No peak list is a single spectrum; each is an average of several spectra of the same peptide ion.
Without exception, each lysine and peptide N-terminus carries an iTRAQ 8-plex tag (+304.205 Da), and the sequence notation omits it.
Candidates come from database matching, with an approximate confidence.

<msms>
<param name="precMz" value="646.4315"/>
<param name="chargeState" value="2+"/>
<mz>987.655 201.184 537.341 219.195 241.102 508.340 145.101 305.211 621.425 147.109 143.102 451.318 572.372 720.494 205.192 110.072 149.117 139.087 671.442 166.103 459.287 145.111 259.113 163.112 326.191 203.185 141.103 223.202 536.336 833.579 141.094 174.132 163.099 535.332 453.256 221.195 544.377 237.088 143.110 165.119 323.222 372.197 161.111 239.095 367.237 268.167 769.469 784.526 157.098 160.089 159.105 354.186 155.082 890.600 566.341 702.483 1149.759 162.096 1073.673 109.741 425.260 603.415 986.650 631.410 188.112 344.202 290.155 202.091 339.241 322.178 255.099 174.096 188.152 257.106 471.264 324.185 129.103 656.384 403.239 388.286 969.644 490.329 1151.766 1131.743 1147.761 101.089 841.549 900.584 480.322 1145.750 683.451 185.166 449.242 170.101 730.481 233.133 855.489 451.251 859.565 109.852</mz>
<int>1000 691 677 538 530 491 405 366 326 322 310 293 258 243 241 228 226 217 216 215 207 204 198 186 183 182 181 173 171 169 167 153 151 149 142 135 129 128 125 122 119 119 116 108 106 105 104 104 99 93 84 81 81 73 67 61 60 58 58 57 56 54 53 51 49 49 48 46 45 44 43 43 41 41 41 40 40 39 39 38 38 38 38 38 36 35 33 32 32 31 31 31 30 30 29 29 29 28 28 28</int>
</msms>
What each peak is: 451.318: y1 | 508.340: y2 | 621.425: y3 | 720.494: y4 | 833.579: y5 | 890.600: y6 | 459.287: b2 | 572.372: b3 | 671.442: b4 | 784.526: b5 | 841.549: b6 | 490.329: y2-H2O | 603.415: y3-H2O | 702.483: y4-H2O | 544.377: a3 | 305.211: tag ion
Possible sequences:
- PGIVIGK: 99%
Modified residues: only the fixed ones
Elemental formula: C46[13C]14H106N14[15N]2O14
Share of listed intensity explained: 21%
Bonds covered: 6 of 6
Protein match: Small ribosomal subunit protein uS3 (rpsC, P0A7V3)
Residues: 73-79

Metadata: The specimen is from Escherichia coli. For these spectra the fragmentation method was HCD.